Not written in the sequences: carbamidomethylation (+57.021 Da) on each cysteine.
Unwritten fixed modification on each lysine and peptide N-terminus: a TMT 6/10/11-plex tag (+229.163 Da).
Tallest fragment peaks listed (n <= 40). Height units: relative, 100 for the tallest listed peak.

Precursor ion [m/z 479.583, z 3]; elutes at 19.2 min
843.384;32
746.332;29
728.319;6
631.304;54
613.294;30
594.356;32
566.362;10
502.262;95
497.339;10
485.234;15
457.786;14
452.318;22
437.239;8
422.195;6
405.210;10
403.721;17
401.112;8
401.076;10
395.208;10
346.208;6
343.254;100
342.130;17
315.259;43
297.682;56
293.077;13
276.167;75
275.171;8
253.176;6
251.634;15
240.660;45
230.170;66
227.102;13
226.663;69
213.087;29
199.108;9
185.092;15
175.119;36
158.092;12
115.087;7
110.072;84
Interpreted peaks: 343.254 -> b(1); 502.262 -> y(4); 110.072 -> immonium H; 276.167 -> y(2); 230.170 -> whole tag; 297.682 -> b(3)++; 631.304 -> y(5); 240.660 -> b(2)++; 315.259 -> a(1); 175.119 -> y(1); 843.384 -> y(7); 594.356 -> b(3); 613.294 -> y(5)-H2O; 746.332 -> y(6); 213.087 -> int. PD; 452.318 -> a(2); 342.130 -> int. PDE; 403.721 -> b(5)++; 185.092 -> int. PD-CO; 485.234 -> y(4)-NH3; 251.634 -> y(4)++; 227.102 -> int. EP; 158.092 -> y(1)-NH3; 566.362 -> a(3); 405.210 -> y(3); 395.208 -> b(5)-NH3++; 199.108 -> int. EP-CO; 728.319 -> y(6)-H2O; 346.208 -> b(4)++; 422.195 -> y(7)++
Assignment: IHNPDEPETR - 99%
Formula: C58[13C]4H98N17[15N]O21 | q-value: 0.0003 | Protein: C2 calcium-dependent domain containing 5 (C2cd5, A0ABK0LND7) | Residues: 441-450 | Precursor neutral mass: 1435.727 Da | Residues the ladder does not order: none

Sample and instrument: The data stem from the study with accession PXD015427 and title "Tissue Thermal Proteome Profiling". Derived from Rattus norvegicus. Peptides were generated by digestion with trypsin. Instrument = Q Exactive; fragmentation = HCD.